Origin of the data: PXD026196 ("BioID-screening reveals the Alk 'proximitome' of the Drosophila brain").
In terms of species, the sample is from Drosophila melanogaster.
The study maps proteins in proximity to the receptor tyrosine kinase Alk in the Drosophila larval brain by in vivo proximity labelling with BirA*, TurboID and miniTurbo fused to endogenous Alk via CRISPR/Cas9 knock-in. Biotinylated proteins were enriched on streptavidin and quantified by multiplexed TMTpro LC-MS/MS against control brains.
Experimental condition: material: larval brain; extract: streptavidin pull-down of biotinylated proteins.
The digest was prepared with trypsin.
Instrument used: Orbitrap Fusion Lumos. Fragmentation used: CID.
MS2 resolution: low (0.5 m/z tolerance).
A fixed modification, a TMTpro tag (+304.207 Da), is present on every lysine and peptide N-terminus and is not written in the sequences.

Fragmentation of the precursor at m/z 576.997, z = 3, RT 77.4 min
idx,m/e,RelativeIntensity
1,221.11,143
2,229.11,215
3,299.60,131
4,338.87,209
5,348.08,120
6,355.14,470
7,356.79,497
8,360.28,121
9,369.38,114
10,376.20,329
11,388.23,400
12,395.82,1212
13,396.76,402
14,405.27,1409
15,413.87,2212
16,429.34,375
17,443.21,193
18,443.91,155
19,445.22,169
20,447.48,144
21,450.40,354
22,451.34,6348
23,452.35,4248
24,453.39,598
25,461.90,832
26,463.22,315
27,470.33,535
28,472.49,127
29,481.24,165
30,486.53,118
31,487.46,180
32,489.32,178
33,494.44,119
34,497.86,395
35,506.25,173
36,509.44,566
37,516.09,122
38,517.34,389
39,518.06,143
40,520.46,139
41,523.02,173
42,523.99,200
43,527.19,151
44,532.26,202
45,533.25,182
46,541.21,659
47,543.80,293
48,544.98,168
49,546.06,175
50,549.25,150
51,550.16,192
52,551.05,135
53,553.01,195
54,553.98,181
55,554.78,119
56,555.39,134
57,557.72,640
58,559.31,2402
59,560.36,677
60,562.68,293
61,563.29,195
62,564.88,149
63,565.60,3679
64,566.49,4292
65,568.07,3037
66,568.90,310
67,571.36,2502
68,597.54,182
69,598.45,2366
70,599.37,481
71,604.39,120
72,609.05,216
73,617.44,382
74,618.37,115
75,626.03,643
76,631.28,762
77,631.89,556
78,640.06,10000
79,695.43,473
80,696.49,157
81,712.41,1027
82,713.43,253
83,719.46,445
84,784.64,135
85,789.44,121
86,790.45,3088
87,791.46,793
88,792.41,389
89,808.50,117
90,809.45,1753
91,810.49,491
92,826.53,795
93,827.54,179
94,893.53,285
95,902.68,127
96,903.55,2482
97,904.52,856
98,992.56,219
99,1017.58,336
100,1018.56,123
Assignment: ALDDAINNFK [99%]
Mods: only the fixed ones
Chemical formula: C65[13C]14H127N15[15N]4O23
Explained intensity: 58%
Protein match: T-complex protein 1 subunit theta (CCT8, Q7K3J0)
Protein positions: 391-400
Measured neutral mass: 1727.969 Da
Peaks accounted for:
  356.79 y3++
  376.20 b1
  395.82 b5++
  413.87 y4++
  451.34 y1
  470.33 y5++
  509.44 b7++
  566.49 b8++
  571.36 prec-H2O+++
  598.45 y2
  599.37 y2 13C
  640.06 b9++
  695.43 y3-NH3
  696.49 y3-NH3 13C
  712.41 y3
  713.43 y3 13C
  719.46 b4
  790.45 b5
  791.46 b5 13C
  809.45 y4-NH3
  810.49 y4-NH3 13C
  826.53 y4
  827.54 y4 13C
  903.55 b6
  904.52 b6 13C
  1017.58 b7
  1018.56 b7 13C